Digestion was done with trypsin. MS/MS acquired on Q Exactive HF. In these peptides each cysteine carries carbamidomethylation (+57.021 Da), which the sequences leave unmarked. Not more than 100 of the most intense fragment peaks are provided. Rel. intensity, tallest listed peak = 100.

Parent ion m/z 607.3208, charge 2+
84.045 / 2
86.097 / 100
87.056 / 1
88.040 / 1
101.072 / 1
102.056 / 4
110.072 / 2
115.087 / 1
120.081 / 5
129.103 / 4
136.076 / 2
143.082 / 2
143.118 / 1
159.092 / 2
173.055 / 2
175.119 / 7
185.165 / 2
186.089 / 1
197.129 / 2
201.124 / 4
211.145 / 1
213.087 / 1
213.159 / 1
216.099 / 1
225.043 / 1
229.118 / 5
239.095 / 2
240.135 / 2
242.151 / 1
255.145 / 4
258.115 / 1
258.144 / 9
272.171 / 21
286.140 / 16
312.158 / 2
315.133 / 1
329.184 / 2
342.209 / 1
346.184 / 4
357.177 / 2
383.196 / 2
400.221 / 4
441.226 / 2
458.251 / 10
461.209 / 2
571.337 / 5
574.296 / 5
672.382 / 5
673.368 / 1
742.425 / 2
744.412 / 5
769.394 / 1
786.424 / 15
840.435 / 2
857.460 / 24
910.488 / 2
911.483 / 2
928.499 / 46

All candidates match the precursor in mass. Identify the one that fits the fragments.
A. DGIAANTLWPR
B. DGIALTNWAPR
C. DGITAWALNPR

(A)
Counting the matched b and y ions gives 11 for A, 7 for B and 5 for C.

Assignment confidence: very high, 99%
Interpreted peaks: immonium L/I 86.097; immonium N 87.056; a1+ 88.040; int(AA-CO) 115.087; int(AA) 143.082; immonium W 159.092; b2+ 173.055; y1+ 175.119; int(AN) 186.089; int(NT) 216.099; int(GIA) 242.151; y2-NH3+ 255.145; a3+ 258.144; y2+ 272.171; b3+ 286.140; a4+ 329.184; b4+ 357.177; int(ANTL) 400.221; y3-NH3+ 441.226; y3+ 458.251; y4+ 571.337; y5+ 672.382; y6-NH3+ 769.394; y6+ 786.424; y7-NH3+ 840.435; y7+ 857.460; y8-H2O+ 910.488; y8+ 928.499